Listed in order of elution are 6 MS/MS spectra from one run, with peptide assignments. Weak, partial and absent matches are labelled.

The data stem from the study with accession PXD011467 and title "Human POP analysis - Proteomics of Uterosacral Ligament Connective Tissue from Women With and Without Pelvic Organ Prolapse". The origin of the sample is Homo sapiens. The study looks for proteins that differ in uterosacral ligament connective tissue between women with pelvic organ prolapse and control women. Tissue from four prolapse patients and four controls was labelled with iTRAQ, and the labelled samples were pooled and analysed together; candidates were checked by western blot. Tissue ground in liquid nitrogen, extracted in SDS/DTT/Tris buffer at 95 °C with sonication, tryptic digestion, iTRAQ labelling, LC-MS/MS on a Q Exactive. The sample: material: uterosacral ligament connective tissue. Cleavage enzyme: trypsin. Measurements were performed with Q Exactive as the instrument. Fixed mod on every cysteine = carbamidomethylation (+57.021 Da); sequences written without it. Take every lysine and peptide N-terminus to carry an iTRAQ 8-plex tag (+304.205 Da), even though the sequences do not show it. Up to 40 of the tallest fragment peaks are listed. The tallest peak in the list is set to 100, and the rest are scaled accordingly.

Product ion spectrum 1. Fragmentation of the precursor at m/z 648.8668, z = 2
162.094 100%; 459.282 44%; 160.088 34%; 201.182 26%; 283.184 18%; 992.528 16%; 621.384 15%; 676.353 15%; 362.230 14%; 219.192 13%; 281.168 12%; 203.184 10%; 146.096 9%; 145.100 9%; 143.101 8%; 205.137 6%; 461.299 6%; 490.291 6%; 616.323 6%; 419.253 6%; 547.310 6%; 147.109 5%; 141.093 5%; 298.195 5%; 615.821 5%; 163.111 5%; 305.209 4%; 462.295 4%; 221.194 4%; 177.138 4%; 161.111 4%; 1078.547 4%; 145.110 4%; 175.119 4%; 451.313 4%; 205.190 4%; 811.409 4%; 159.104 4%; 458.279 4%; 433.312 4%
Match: GGAGEP(+15.99)GK
Estimated probability: 75%
Annotated peaks: intact tag = 305.209, b1 = 362.230, b2 = 419.253, y1 = 451.313, a3 = 462.295, b3 = 490.291, b4 = 547.310, y3 = 621.384, b5 = 676.353

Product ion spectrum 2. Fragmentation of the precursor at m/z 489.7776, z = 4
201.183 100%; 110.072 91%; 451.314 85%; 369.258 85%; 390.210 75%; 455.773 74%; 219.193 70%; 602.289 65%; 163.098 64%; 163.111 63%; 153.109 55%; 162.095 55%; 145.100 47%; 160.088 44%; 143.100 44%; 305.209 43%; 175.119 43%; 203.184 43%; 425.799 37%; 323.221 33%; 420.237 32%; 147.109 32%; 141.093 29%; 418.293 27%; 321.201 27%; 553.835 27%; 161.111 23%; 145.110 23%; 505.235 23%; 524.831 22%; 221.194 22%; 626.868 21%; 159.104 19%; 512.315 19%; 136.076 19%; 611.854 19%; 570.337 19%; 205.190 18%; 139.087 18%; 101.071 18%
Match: KLECTLPDGTGR as its M+1 isotope
Estimated probability: 99%
Mods: only the fixed ones
Source protein: Nidogen-2 (NID2, Q14112)
Residues whose order the peaks leave open: E3-C4, T5-L6, G9-G11
Annotated peaks: y1 = 175.119, b1^2+ = 369.258, y4 = 390.210, b2^2+ = 425.799, y5 = 505.235, b4^2+ = 570.337, y6 = 602.289, b5-18^2+ = 611.854

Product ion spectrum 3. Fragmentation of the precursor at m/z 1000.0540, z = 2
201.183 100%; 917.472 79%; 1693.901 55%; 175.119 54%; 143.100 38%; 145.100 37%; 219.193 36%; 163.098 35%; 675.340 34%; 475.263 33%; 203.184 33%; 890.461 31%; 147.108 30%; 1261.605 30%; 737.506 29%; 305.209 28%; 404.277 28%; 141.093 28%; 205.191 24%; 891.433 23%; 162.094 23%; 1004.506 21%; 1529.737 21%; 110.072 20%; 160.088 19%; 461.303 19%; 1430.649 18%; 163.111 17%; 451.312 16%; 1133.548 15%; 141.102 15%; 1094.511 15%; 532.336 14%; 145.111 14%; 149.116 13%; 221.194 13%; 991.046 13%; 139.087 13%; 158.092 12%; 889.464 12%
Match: KQELSEAEQATR as its M+1 isotope
Estimated probability: 99%
Mods: only the fixed ones
Source protein: Complement C3 (C3, P01024)
Residues whose order the peaks leave open: S5-E6, A7-E8, Q9-T11
Annotated peaks: y1-17 = 158.092, y1 = 175.119, y4 = 475.263, y6 = 675.340, b1 = 737.506, y8 = 891.433, parent-17^2+ = 991.046, y9 = 1004.506, y10 = 1133.548, y11 = 1261.605

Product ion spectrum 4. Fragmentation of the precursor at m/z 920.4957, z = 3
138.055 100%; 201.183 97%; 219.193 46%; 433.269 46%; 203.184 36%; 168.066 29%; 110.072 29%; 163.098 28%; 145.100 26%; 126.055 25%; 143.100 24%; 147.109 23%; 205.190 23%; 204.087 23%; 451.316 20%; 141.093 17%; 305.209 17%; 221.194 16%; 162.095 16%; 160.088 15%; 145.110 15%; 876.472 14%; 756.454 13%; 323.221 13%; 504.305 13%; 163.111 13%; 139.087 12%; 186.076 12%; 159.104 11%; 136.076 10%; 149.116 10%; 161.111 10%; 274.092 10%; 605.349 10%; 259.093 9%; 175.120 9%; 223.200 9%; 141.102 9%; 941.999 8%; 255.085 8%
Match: QATVGDINTERPGMLDFTGK as its M+1 isotope
Estimated probability: 80%
Annotated peaks: intact tag = 305.209, b1 = 433.269, y1 = 451.316, b2 = 504.305, b3 = 605.349, y4 = 756.454, b6 = 876.472, y14^2+ = 941.999

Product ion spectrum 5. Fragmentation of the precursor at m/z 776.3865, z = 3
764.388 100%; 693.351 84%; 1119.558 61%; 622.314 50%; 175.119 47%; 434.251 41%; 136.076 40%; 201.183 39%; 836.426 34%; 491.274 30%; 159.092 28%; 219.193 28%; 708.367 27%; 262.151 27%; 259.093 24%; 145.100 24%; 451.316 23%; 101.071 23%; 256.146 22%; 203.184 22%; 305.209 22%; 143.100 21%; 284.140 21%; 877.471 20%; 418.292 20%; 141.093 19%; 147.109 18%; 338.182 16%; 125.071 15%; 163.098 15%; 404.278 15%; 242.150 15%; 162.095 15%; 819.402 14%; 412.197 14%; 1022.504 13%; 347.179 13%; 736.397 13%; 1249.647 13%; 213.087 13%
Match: EGMAALQSDPWQQELYR as its M+1 isotope
Estimated probability: 99%
Mods: only the fixed ones
Source protein: Very long-chain specific acyl-CoA dehydrogenase, mitochondrial (ACADVL, P49748)
Residues whose order the peaks leave open: Q7-D9, Q13-L15
Annotated peaks: imm. Q = 101.071, imm. Y = 136.076, imm. W = 159.092, y1 = 175.119, int. DP = 213.087, int. LQ = 242.150, int. PW-28 = 256.146, int. PW = 284.140, intact tag = 305.209, y2 = 338.182, int. PWQ = 412.197, b1 = 434.251, b2 = 491.274, b3 = 622.314, b4 = 693.351, y5 = 708.367, a5 = 736.397, b5 = 764.388, y6-17 = 819.402, y6 = 836.426, b6 = 877.471, y7 = 1022.504, y8 = 1119.558

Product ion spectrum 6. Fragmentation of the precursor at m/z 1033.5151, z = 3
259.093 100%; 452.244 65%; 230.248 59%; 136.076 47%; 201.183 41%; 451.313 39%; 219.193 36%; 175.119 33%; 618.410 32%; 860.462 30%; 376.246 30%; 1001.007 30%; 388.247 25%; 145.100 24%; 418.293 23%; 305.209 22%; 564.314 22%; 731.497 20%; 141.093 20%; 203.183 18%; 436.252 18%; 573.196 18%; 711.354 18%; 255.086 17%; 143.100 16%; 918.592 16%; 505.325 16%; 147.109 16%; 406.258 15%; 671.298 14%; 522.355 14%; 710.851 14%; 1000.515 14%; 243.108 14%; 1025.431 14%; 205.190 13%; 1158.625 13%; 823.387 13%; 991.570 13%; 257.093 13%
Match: MGSENLN(+0.98)EQLEEFLANIGTSVQNVR as its M+1 isotope
Estimated probability: 45%
Other candidates: MGSENLNEQ(+0.98)LEEFLANIGTSVQNVR as its M+1 isotope (prob. 5%); MGSENLNEQLEEFLANIGTSVQNVR as its M+2 isotope (prob. 5%)
Either deamidation, or the instrument picked a heavier isotope.
Annotated peaks (first sequence): y1 = 175.119, b1 = 436.252, b5 = 823.387, y8 = 860.462, y11 = 1158.625